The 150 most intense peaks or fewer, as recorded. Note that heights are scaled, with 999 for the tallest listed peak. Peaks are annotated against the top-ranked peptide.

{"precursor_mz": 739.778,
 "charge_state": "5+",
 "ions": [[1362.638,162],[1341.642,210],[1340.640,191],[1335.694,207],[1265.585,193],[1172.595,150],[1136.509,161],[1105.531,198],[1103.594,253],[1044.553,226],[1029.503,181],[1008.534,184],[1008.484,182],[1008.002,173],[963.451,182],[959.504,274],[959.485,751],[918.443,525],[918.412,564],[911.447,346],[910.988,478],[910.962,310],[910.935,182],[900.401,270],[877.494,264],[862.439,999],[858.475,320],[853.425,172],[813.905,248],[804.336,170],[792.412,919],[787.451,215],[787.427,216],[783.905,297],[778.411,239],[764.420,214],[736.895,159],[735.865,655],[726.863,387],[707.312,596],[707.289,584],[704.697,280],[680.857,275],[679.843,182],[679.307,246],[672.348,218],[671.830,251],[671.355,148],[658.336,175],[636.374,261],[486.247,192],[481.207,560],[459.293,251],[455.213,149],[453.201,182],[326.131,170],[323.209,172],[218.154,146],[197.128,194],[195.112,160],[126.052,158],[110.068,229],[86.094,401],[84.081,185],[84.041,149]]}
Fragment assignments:
m/z 84.08: imm(K-NH3)
m/z 86.09: imm(L/I)
m/z 110.07: imm(H)
m/z 195.11: internal PP
m/z 218.15: y2
m/z 323.21: internal PPK
m/z 326.13: b3-H2O
m/z 459.29: y4
m/z 481.21: b4
m/z 486.25: internal PPPGH
m/z 636.37: internal PPKAEL
m/z 671.83: b12++
m/z 672.35: y19+++
m/z 679.31: a6
m/z 704.70: y20+++
m/z 707.29: b6
m/z 726.86: b13-H2O++
m/z 735.87: b13++
m/z 783.91: b14-NH3++
m/z 787.43: y7
m/z 792.41: b14++
m/z 813.91: y15++
m/z 853.43: y16-H2O++
m/z 858.48: y8
m/z 862.44: y16++
m/z 910.96: y17++
m/z 959.49: y18++
m/z 1008.00: y19++
m/z 1029.50: b9
m/z 1044.55: y9
m/z 1172.60: y11
m/z 1335.69: y12
Call: (+42.01)-ATEHPEPPKAELQLPPPPPPGHYGAWAAQELQAK [99%]
Modifications: acetylation on the N-terminus
Calculated mass: 3693.8580 Da
Intensity explained: 57%
Backbone bonds with an ion: 18 of 33
Residues whose order the peaks leave open: A1-H4, P5-E6, P7-K9, A10-L12, P20-H22, G24-A25, A28-E30, L31-Q32, A33-K34

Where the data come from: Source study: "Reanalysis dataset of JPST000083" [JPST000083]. Sample species: Homo sapiens. Conditions of this sample: strain: 414C2 induced pluripotent stem cell line; material: cells. Proteins were subjected to digestion with trypsin. Instrument | TripleTOF 5600.